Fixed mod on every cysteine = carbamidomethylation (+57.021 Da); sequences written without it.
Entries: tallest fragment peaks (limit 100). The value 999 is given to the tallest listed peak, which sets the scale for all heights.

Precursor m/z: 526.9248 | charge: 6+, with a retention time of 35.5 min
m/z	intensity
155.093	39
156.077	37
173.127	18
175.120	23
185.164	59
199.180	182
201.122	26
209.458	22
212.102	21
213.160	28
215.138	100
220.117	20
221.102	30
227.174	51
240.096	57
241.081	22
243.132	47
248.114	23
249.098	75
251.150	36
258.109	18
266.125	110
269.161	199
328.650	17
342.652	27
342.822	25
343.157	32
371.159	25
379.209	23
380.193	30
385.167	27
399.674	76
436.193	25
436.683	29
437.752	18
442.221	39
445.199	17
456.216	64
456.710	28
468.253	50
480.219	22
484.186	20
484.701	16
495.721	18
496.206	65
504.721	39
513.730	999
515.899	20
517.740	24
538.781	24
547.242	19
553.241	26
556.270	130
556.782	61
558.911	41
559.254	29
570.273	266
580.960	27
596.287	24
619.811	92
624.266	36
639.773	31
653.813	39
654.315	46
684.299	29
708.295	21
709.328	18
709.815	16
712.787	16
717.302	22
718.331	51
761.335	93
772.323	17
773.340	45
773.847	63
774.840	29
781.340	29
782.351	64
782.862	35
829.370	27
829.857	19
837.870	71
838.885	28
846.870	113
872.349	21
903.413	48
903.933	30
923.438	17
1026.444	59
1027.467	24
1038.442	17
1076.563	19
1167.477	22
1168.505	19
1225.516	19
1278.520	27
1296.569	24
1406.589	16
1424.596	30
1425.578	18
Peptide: HQHGSHGGLDIVIIEQEDDSDRHLAQHL
Conf.: very strong, 99%
Modifications: none
Formula: C133H206N44O46
Theoretical neutral mass: 3155.5133 Da
Explained intensity: 69%
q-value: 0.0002
Species: Homo sapiens
Observed mass: 3155.505 Da
Identified fragments:
mz,ion
185.164,int(IV-CO)
199.180,int(II-CO)
213.160,int(IV)
215.138,int(IE-CO)
227.174,int(II)
240.096,int(EQ-H2O)
243.132,int(IE)
248.114,b2-H2O
249.098,b2-NH3
251.150,y2-H2O
258.109,int(EQ)
266.125,b2
269.161,y2
342.652,b6^2
342.822,b10^3
343.157,b10^3+i
371.159,b7^2
379.209,y3-H2O
380.193,y3-NH3
385.167,b3-H2O
399.674,b8^2
437.752,y7^2
456.216,b9^2
468.253,y4
504.721,b10-H2O^2
513.730,b10^2
538.781,y9^2
547.242,b5
570.273,b11^2
596.287,y10^2
619.811,b12^2
653.813,y11^2
654.315,y11^2+i
684.299,b6
709.328,y12-H2O^2
709.815,y12-NH3^2
718.331,y12^2
773.340,y13-H2O^2
773.847,y13-NH3^2
782.351,y13^2
837.870,y14-H2O^2
846.870,y14^2
903.413,y15^2
1026.444,b10
1076.563,y9

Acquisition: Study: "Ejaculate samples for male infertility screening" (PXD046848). Sample organism: Homo sapiens. Recorded for this sample: material: seminal plasma; clinical group: healthy normozoospermic fertile. For digestion, trypsin was used. What were the spectra measured on? Q Exactive HF.